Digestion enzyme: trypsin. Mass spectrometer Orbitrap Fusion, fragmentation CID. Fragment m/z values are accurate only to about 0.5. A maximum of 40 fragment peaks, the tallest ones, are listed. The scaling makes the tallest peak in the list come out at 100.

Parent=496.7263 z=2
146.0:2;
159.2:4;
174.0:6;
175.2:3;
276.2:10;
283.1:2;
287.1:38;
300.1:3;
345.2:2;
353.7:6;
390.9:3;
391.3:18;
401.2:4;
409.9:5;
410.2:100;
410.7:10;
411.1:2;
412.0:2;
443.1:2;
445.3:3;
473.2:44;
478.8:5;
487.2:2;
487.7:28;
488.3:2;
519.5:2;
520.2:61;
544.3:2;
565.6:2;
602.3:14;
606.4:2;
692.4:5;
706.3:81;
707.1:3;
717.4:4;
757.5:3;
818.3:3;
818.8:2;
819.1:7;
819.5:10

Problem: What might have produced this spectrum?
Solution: [Acetyl]-MLWEDTR (very high)

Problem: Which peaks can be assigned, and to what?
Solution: 159.2 -> Imm-W, 174.0 -> b1, 276.2 -> y2, 287.1 -> b2, 353.7 -> y5 2+, 391.3 -> y3, 410.2 -> y6 2+, 445.3 -> a3, 473.2 -> b3, 487.7 -> parent-H2O 2+, 520.2 -> y4, 602.3 -> b4, 706.3 -> y5, 717.4 -> b5, 818.3 -> b6, 819.5 -> y6

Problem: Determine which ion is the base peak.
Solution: The peak at m/z 410.2 is assigned to y6 2+, which represents the last 6 residues (LWEDTR), charge 2+.

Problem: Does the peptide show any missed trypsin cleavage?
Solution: There are none.

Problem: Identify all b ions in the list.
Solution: b1, b2, b3, b4, b5 and b6.